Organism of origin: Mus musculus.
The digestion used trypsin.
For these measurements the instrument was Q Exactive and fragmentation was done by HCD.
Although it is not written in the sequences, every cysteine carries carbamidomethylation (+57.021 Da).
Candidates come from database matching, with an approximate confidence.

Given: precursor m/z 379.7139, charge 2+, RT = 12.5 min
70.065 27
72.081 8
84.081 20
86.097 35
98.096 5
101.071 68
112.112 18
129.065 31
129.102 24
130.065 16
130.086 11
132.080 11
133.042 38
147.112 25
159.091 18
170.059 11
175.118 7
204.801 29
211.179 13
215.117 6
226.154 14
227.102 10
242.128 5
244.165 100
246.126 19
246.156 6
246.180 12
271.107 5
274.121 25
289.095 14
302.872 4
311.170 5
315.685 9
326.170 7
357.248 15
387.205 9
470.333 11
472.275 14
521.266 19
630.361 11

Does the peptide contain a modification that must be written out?
No reportable modification.

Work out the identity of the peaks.
147.112 -> y1 +K; 244.165 -> y2 +P; 357.248 -> y3 +L; 470.333 -> y4 +L; 630.361 -> y5 +C; 315.685 -> y5^2+; 129.065 -> b2 +GA; 289.095 -> b3 +C; 129.102 -> y1-H2O; 130.086 -> y1-NH3; 226.154 -> y2-H2O; 101.071 -> a2; 246.126 -> CL-CO internal; 274.121 -> CL internal; 387.205 -> CLL internal; 70.065 -> immonium P; 84.081 -> immonium K-NH3; 86.097 -> immonium L/I; 133.042 -> immonium C(cam)

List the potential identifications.
GACLLPK (99%)